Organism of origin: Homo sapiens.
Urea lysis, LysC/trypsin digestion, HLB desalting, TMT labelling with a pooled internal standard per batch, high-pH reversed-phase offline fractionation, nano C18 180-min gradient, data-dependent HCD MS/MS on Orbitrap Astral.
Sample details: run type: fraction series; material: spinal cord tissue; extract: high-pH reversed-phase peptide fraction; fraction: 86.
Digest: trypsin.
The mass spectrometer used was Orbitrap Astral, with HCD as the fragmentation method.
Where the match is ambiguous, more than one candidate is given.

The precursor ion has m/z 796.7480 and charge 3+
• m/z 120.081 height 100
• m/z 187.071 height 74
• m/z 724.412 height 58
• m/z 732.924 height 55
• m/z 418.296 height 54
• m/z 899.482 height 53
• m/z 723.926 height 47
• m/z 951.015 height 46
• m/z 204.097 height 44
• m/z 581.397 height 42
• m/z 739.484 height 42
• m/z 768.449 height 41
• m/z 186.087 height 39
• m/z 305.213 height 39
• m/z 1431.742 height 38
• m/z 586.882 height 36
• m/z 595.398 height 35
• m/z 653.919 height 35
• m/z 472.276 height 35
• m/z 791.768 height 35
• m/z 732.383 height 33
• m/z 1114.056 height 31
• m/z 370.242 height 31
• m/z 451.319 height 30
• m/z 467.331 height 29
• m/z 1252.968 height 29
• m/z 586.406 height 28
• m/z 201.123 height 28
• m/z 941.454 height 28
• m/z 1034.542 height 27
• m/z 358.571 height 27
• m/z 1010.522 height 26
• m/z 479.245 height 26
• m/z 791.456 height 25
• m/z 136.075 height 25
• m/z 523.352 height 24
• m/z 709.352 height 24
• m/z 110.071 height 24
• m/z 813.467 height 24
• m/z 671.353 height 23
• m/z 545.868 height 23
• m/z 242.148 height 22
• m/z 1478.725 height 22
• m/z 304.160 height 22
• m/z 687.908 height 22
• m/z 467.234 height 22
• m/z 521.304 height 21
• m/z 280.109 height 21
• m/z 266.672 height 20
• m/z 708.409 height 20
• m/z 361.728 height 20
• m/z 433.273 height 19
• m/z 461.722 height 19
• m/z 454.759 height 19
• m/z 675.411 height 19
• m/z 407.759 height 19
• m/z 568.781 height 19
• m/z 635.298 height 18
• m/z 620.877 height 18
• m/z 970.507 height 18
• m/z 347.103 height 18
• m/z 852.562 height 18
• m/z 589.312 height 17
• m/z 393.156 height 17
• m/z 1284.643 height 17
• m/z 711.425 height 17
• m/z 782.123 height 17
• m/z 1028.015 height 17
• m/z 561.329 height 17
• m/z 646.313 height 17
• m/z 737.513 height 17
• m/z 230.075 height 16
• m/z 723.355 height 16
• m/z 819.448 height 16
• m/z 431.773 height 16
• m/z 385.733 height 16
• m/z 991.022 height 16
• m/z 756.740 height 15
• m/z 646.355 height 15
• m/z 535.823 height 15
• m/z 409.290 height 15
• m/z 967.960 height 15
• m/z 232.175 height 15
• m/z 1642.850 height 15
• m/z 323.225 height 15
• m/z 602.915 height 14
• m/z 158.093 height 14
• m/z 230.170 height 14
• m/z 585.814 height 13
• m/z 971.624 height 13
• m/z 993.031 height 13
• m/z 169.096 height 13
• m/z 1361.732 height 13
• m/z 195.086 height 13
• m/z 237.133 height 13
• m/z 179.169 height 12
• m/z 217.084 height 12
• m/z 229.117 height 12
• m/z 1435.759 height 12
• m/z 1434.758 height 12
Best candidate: [TMTpro]-K[TMTpro]PVR[Deamidated]VC[Carbamidomethyl]DAC[Carbamidomethyl]FNDLQG
Est. probability: 90%
Competing matches: -
Molecular formula: C90[13C]14H168N24[15N]4O31S2
Mass error: -0.0 ppm
Matched intensity: 27%
Bonds covered: 7 of 14
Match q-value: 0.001
Source protein: Early endosome antigen 1 (EEA1, Q15075)
Precursor neutral mass: 2387.222 Da
Residues whose order the peaks leave open: P2-R4, C9-L13, Q14-G15
Peak identities: y2 204.097, b1 737.513, b4^2 545.868, b5^2 595.398, b6^2 675.411, b7^2 732.924, b8^2 768.449, y2-H2O 186.087, y2-NH3 187.071, b5-NH3^2 586.882, b7-H2O^2 723.926, b7-NH3^2 724.412, b11-NH3^2 970.507, b12-NH3^2 1028.015, internal C[Carbamidomethyl]DA 347.103, F immonium 120.081, cleaved tag 305.213